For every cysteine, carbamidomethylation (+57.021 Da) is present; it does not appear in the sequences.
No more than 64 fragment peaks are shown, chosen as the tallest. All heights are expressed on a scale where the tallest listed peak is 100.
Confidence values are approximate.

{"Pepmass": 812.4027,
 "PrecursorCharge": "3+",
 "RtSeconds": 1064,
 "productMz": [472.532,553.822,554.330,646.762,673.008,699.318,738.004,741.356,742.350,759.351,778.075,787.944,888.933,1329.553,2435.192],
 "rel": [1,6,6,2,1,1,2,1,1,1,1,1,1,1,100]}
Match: YYVVTDSRDDDPVNPRPGTLR
Certainty: tentative, 60%
Competing matches: none close
Interpreted peaks: 2435.192: parent | 553.822: y10^2 | 741.356: b6 | 1329.553: b11

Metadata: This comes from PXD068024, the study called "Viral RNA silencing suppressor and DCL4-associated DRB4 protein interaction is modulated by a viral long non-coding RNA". Organism(s): Nicotiana benthamiana. Sample details: material: leaf; treatment: TurboID-EYFP-p14 (bait); extract: streptavidin enrichment of biotinylated proteins; dose: 200 µM biotin; time: 40 h post-infiltration plus 6 h biotin; method: timsTOF Pro 2, DDA. The enzyme used for digestion was trypsin.